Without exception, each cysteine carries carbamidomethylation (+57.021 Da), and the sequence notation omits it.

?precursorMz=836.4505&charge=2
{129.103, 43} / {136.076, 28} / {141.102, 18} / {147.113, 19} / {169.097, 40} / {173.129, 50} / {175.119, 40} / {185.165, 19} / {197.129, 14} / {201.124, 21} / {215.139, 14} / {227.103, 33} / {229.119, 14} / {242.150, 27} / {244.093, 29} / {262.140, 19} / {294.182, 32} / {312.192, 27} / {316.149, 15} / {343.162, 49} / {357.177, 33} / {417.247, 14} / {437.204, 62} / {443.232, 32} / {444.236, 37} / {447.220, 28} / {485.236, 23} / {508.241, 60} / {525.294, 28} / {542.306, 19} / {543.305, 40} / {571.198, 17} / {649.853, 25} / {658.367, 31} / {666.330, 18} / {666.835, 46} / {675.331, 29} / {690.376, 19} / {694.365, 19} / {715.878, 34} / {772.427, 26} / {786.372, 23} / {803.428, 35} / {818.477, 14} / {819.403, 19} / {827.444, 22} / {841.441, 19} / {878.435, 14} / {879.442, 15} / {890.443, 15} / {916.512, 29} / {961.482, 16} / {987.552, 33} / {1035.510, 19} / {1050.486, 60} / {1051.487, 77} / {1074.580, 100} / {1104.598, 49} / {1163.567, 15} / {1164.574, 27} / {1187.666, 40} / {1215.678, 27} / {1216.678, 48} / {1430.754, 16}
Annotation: 175.119 is y1 +R, 417.247 is y3 +IE, 675.331 is y5 +EE, 803.428 is y6 +K, 916.512 is y7 +L, 987.552 is y8 +A, 1074.580 is y9 +S, 1187.666 is y10 +L, 658.367 is y11^2 +Q, 1430.754 is y12 +D, 715.878 is y12^2, 772.427 is y13^2 +I, 242.150 is b3 +GAI, 357.177 is b4 +D, 485.236 is b5 +Q, 649.853 is y11-NH3^2, 827.444 is parent-H2O^2
Match: GAIDQLSALKEEIER, 99%
Formula: C71H122N20O26 | Calculated mass: 1670.8839 Da | Precursor mass error: +1.5 ppm | Intensity explained: 29% | Bonds covered: 11 of 14 | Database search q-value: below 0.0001 | Order not fixed by the main ion series: G1-A2, I13-E14

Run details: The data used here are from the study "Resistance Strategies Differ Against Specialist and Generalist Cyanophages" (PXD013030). Recorded for this sample: organism: Synechococcus; treatment: cyanophage infection. enzyme=trypsin. Instrument and fragmentation method: Q Exactive, HCD.